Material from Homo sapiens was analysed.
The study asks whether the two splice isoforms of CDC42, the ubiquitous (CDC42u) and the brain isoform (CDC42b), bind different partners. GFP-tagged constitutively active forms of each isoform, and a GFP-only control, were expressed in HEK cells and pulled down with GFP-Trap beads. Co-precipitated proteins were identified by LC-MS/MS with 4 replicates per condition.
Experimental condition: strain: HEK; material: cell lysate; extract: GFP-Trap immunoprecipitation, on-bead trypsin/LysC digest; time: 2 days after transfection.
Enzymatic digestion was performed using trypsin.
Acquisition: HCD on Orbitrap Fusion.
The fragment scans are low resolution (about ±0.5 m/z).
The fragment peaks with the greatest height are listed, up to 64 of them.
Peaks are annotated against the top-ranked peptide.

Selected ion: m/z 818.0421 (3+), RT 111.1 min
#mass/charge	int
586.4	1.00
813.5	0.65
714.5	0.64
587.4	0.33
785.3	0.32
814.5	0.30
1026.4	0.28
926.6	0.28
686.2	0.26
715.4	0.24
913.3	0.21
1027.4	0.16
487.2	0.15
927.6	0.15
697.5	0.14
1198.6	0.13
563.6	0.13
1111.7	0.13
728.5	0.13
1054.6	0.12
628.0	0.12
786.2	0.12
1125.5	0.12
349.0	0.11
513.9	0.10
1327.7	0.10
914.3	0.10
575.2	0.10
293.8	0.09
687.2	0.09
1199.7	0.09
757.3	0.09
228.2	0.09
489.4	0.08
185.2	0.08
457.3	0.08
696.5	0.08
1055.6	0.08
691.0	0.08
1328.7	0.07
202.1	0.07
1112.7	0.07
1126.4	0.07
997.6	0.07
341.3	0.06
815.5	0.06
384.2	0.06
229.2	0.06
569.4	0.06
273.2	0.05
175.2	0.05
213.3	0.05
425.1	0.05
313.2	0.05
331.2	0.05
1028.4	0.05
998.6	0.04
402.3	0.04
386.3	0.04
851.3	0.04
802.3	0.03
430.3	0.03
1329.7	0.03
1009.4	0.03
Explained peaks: 785.3 y8; 913.3 y10 or b16; 563.6 b19^2+; 728.5 y7; 628.0 b11 or y26^3+; 786.2 y8 isotope
Candidate sequences:
#1 GGGGGGGGGGGGGGGGGGVGGGGAGGGAGGGRSPVR, probability 0.85
Modified residues: none
Elemental formula: C92H150N42O38
Monoisotopic mass: 2451.1096 Da
Error: -2.1 ppm
Bond coverage: 3 of 35
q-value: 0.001
Source protein: Short stature homeobox protein 2 (SHOX2, O60902)
Location: 60-95
Protein's organism: Homo sapiens
Measured neutral mass: 2451.104 Da